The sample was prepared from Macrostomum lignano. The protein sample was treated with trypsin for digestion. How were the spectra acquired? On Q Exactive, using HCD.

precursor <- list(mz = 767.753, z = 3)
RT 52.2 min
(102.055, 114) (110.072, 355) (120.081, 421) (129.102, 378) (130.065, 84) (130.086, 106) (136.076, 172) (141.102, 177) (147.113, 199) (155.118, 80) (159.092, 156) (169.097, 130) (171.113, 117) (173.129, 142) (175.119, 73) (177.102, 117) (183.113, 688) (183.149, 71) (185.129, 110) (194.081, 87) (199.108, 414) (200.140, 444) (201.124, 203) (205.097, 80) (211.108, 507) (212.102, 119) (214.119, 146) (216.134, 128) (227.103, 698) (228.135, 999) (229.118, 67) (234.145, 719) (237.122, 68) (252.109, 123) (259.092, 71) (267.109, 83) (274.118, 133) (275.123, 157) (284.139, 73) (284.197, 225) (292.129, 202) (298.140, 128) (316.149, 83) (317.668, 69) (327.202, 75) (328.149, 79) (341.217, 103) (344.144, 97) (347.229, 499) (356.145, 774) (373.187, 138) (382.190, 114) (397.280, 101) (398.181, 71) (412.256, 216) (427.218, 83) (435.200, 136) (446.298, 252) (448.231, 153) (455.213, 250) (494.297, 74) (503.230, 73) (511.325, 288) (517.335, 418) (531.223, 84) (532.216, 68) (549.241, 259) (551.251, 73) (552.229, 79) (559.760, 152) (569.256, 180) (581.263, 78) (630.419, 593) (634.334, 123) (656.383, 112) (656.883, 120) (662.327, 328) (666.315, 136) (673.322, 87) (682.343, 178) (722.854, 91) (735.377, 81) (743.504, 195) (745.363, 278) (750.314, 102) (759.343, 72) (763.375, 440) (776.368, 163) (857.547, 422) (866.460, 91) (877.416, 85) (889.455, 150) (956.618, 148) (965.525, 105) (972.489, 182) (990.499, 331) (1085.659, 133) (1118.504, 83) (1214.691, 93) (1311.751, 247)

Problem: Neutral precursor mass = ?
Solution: Computed: 2300.237 Da. Method: (m/z − 1.00728) × 3.

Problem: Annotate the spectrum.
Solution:
imm E	102.055
imm H	110.072
y1-H2O+	129.102
y1-NH3+	130.086
int PA-CO	141.102
y1+	147.113
int PA	169.097
int AV	171.113
int IS-CO	173.129
int IS-H2O	183.113
int LA	185.129
int TP	199.108
a2+	200.140
int IS	201.124
b2-NH3+	211.108
int NP	212.102
int VN	214.119
y2-H2O+	216.134
int PE	227.103
b2+	228.135
int EV	229.118
y2+	234.145
int HN	252.109
int EE	259.092
int EH	267.109
int LAV	284.197
int PAE	298.140
int VNI	327.202
int TPE	328.149
int NIL	341.217
y3+	347.229
int PEE	356.145
int ILAV	397.280
int NILA	412.256
int PAEH	435.200
y4+	446.298
int PEEV	455.213
y5+	517.335
int PAEHN	549.241
int PEEVN	569.256
y6+	630.419
a6+	634.334
y12++	656.383
y12++ M+1	656.883
b6+	662.327
b12++	673.322
int PEEVNI	682.343
b13++	722.854
y7+	743.504
b7-NH3+	759.343
b7+	776.368
y8+	857.547
b8+	889.455
y9+	956.618
b9-H2O+	972.489
b9+	990.499
y10+	1085.659
y11+	1214.691
y12+	1311.751

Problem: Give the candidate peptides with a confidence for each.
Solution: LNPAEHNLTPEEVNILAVISK - 0.99

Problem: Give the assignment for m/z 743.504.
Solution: The ion y7+ accounts for m/z 743.504: the last 7 residues (ILAVISK), charge 1+.

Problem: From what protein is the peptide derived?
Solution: Calmodulin (A0A1I8HMP7), residues 106 to 126 (not unique: other genes encoding it, 3).